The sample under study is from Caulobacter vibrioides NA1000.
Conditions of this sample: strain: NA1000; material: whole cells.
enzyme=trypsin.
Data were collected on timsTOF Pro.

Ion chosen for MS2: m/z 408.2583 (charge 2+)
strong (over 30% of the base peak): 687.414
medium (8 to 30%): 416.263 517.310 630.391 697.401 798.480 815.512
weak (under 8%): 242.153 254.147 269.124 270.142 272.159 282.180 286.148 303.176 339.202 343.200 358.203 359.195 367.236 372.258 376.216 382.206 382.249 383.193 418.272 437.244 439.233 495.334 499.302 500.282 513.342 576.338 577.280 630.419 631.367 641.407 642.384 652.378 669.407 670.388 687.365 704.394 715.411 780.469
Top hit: KGLTIQR
Confidence: near certain
Lower-ranked matches: -
Modified residues: none
Intensity explained: 74%
Backbone bonds with an ion: 6 of 6
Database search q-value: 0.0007
Protein: DNA gyrase subunit B (gyrB, B8GXQ0)
Position in protein: 734-740
Taxon: Caulobacter vibrioides
Residues whose order the peaks leave open: none
Labelled peaks:
m/z 303.176: y2
m/z 416.263: y3
m/z 517.310: y4
m/z 630.391: y5
m/z 687.414: y6
m/z 513.342: b5
m/z 641.407: b6
m/z 286.148: y2-NH3
m/z 499.302: y4-H2O
m/z 500.282: y4-NH3
m/z 669.407: y6-H2O
m/z 670.388: y6-NH3
m/z 282.180: b3-NH3
m/z 382.249: b4-H2O
m/z 495.334: b5-H2O
m/z 815.512: precursor
m/z 242.153: internal IQ
m/z 272.159: internal GLT
m/z 343.200: internal TIQ